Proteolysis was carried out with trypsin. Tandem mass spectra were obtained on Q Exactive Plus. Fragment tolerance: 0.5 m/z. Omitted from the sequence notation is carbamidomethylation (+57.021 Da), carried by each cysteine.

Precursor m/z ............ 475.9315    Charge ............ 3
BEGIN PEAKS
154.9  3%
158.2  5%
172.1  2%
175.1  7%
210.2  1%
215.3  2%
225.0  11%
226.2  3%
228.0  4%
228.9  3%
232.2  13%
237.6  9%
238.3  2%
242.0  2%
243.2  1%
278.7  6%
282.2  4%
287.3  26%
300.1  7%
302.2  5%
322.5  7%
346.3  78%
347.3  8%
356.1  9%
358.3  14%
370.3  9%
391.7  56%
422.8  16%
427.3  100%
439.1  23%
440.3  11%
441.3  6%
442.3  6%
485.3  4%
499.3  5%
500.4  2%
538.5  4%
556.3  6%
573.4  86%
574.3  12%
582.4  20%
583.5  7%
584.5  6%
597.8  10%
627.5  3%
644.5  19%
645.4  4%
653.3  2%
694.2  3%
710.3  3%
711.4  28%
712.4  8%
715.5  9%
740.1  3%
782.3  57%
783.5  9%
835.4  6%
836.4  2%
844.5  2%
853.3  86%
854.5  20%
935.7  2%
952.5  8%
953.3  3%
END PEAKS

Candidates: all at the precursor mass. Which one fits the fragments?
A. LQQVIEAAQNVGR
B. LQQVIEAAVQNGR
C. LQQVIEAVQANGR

B
Count of matched b and y ions: 16 for A, 19 for B and 14 for C.

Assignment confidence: very high
Labelled peaks: y1-NH3+ at 158.2; y1+ at 175.1; b2-NH3+ at 225.0; y2+ at 232.2; y4++ at 237.6; y5++ at 287.3; y3+ at 346.3; b6++ at 356.1; y7++ at 358.3; b3+ at 370.3; b7++ at 391.7; y8++ at 422.8; b8++ at 427.3; y5-NH3+ at 556.3; y5+ at 573.4; y5+ M+1 at 574.3; b5+ at 582.4; b5+ M+1 at 583.5; b11++ at 597.8; y6+ at 644.5; y6+ M+1 at 645.4; b6+ at 711.4; b6+ M+1 at 712.4; y7+ at 715.5; b7+ at 782.3; b7+ M+1 at 783.5; y8+ at 844.5; b8+ at 853.3; b8+ M+1 at 854.5; b9+ at 952.5; b9+ M+1 at 953.3